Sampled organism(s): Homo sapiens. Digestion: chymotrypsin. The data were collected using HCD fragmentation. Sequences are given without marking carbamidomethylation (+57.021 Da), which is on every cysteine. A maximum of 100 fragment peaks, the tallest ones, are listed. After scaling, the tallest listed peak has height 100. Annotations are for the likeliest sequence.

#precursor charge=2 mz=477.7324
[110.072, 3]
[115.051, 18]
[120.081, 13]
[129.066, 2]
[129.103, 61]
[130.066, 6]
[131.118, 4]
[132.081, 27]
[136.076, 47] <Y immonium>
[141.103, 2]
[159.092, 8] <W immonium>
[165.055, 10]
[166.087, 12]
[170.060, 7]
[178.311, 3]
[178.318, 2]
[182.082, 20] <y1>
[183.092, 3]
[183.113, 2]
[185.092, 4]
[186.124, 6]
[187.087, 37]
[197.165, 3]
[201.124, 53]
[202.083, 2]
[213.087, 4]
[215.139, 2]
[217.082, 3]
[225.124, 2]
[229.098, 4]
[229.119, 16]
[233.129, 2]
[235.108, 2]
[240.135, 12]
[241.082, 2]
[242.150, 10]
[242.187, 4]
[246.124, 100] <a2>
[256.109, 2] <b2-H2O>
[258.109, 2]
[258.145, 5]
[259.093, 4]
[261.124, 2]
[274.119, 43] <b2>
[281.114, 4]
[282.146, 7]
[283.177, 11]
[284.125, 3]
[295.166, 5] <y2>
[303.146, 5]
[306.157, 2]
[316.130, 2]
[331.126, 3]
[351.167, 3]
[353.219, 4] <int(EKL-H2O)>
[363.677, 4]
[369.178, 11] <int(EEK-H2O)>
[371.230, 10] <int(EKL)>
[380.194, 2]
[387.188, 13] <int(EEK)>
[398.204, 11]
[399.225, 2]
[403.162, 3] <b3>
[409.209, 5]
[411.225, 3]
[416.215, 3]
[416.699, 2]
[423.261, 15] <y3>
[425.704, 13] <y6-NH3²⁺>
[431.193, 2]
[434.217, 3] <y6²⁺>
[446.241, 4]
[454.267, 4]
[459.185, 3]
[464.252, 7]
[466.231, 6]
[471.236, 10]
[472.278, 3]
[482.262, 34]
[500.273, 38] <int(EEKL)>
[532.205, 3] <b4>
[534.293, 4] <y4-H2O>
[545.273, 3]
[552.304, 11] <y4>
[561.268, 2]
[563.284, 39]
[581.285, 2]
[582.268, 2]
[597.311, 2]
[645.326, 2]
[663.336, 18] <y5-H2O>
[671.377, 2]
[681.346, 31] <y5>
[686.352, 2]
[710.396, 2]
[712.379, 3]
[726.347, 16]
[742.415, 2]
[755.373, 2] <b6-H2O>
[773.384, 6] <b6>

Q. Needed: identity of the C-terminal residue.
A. Tyrosine, symbol Y.

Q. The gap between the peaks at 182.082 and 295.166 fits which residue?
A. Spacing 113.084 -> leucine or isoleucine (L/I), residue mass 113.084.

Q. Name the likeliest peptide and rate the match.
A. SWEEKLY
Posterior probability: 99%

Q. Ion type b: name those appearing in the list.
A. b2, b3, b4 and b6.